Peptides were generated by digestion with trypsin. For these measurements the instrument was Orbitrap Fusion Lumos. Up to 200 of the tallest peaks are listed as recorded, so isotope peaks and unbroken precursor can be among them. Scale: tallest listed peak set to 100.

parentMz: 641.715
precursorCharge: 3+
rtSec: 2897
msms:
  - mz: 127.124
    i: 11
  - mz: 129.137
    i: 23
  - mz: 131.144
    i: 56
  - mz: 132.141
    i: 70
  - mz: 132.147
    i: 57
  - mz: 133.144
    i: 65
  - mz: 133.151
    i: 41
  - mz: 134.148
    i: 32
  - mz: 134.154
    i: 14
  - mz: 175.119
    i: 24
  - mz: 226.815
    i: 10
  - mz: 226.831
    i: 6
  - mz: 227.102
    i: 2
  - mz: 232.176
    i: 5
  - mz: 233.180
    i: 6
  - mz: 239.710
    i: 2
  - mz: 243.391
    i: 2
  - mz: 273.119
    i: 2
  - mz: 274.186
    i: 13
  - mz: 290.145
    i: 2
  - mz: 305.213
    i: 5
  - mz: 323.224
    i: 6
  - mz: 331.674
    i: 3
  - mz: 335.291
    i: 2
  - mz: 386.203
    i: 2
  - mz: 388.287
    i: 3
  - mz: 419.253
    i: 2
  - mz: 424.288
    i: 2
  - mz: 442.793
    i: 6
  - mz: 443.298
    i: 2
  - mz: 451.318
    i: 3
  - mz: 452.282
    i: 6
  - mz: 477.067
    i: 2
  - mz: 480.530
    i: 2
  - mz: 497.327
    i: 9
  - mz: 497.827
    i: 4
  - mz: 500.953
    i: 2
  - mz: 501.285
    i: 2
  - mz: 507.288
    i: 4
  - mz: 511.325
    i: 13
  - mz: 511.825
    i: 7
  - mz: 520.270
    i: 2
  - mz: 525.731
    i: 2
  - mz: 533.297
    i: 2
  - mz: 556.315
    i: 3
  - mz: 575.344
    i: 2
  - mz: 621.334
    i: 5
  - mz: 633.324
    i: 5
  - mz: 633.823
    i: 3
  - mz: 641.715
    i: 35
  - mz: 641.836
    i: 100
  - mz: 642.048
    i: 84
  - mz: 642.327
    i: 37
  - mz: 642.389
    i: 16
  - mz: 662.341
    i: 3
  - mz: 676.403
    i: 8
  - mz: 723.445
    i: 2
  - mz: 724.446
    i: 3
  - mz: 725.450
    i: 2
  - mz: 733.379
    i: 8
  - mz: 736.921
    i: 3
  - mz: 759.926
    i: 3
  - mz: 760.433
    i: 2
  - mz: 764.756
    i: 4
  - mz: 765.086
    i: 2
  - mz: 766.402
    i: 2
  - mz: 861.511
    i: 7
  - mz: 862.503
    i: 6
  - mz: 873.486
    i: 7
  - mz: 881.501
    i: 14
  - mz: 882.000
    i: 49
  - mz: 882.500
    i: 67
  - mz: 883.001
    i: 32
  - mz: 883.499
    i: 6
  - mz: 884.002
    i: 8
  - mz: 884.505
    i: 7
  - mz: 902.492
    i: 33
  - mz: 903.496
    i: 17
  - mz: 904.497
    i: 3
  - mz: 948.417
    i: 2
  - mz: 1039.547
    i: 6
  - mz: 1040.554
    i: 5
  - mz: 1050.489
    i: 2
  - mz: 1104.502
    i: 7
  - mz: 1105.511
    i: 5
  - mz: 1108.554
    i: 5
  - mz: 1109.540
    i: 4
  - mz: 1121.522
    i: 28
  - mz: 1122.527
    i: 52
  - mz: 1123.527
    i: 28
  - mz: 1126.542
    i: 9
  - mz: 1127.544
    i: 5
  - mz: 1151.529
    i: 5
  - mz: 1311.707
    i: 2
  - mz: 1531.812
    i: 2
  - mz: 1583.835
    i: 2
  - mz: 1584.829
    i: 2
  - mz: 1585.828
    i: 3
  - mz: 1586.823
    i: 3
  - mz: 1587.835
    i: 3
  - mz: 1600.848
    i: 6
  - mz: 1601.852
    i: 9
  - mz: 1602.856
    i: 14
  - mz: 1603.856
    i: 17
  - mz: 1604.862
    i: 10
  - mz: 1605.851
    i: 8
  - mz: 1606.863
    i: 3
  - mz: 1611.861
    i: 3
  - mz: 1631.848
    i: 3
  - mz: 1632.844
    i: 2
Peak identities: [(175.119, "y1"), (274.186, "y2"), (575.344, "y5"), (676.403, "y6"), (902.492, "y8"), (1039.547, "y9"), (452.282, "b1"), (442.793, "b2²⁺"), (511.325, "b3²⁺"), (759.926, "b8-H2O²⁺"), (424.288, "a1"), (641.715, "parent³⁺"), (305.213, "intact tag"), (127.124, "reporter"), (129.137, "reporter"), (131.144, "reporter"), (132.141, "reporter"), (132.147, "reporter"), (133.144, "reporter"), (133.151, "reporter"), (134.148, "reporter"), (134.154, "reporter"), (443.298, "b2²⁺ 13C"), (511.825, "b3²⁺ 13C"), (760.433, "b8-H2O²⁺ 13C"), (903.496, "y8 13C"), (904.497, "y8 13C2"), (1040.554, "y9 13C")]
Top hit: [TMTpro]-FK[TMTpro]HPETSTLVR
Confidence in the match: 99%
Other candidates: -
PTMs: a TMTpro tag on the N-terminus and a TMTpro tag on K2 | Elemental formula: C75[13C]14H145N19[15N]4O23 | Calculated mass: 1922.1235 Da | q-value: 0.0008 | Measured neutral mass: 1922.123 Da
Further peaks fit a co-eluting peptide: [TMTpro]-NNEAFLDR (2+, m/z 641.84): y2 290.145, b2 533.297, y5 621.334, b3 662.341, b4 733.379, b7 1108.554